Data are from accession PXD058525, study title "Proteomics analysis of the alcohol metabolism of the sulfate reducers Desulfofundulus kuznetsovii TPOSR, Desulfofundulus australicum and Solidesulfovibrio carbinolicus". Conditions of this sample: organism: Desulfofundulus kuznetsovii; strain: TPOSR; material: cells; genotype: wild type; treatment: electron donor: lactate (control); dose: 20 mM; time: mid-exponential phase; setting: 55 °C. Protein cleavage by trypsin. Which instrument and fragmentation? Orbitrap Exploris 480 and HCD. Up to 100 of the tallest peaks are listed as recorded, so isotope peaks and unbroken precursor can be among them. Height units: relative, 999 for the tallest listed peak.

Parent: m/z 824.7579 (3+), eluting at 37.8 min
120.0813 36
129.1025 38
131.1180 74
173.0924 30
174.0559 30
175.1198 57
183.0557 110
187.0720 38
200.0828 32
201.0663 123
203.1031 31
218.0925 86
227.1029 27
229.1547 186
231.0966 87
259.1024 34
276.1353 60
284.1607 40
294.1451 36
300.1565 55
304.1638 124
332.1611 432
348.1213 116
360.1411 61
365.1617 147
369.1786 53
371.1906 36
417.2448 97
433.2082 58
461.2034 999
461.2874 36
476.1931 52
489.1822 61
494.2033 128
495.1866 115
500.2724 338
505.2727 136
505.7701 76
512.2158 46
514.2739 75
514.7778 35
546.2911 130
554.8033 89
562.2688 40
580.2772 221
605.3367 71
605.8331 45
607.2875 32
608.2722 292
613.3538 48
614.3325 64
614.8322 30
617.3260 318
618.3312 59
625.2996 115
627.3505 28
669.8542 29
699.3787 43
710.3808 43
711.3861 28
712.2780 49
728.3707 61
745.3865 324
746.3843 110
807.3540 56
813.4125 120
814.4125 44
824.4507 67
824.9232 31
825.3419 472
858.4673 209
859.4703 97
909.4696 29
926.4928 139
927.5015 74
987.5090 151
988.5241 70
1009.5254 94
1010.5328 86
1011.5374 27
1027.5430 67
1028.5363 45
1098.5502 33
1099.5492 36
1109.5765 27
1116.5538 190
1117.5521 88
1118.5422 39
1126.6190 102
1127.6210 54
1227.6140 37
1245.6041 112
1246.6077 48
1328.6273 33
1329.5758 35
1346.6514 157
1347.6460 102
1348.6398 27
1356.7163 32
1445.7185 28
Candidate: DAIAKAENITVTEEEIQAEIER
How sure: 0.99
Modifications: none | Chemical formula: C104H174N28O41 | Calculated monoisotopic mass: 2471.2391 Da | Precursor mass error: +5.2 ppm | Bonds covered: 18 of 21 | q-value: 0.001 | Protein: Trigger factor (tig, A0A1M6IYP4) | Observed mass: 2471.252 Da | Termini: one end was not made by the enzyme
Marked peaks:
* 175.1198 = y1
* 187.0720 = b2
* 300.1565 = b3
* 304.1638 = y2
* 360.1411 = internal TEE
* 371.1906 = b4
* 417.2448 = y3
* 489.1822 = internal TEEE
* 505.2727 = b10-H2O++
* 505.7701 = b10-H2O++ iso1
* 514.2739 = b10++
* 514.7778 = b10++ iso1
* 546.2911 = y4
* 554.8033 = b11-H2O++
* 605.3367 = b12-H2O++
* 605.8331 = b12-H2O++ iso1
* 614.3325 = b12++
* 614.8322 = b12++ iso1
* 617.3260 = y5
* 618.3312 = y5 iso1
* 669.8542 = b13-H2O++
* 699.3787 = b7
* 728.3707 = y6-NH3
* 745.3865 = y6
* 746.3843 = y6 iso1
* 813.4125 = b8
* 814.4125 = b8 iso1
* 858.4673 = y7
* 859.4703 = y7 iso1
* 909.4696 = b9-NH3
* 926.4928 = b9
* 927.5015 = b9 iso1
* 987.5090 = y8
* 1009.5254 = b10-H2O
* 1010.5328 = b10-H2O iso1
* 1011.5374 = b10-H2O iso2
* 1027.5430 = b10
* 1098.5502 = y9-H2O
* 1099.5492 = y9-NH3
* 1109.5765 = b11-NH3
* 1116.5538 = y9
* 1117.5521 = y9 iso1
* 1126.6190 = b11
* 1127.6210 = b11 iso1
* 1245.6041 = y10
* 1246.6077 = y10 iso1
* 1328.6273 = y11-H2O
* 1346.6514 = y11
* 1347.6460 = y11 iso1
* 1348.6398 = y11 iso2
* 1356.7163 = b13
* 1445.7185 = y12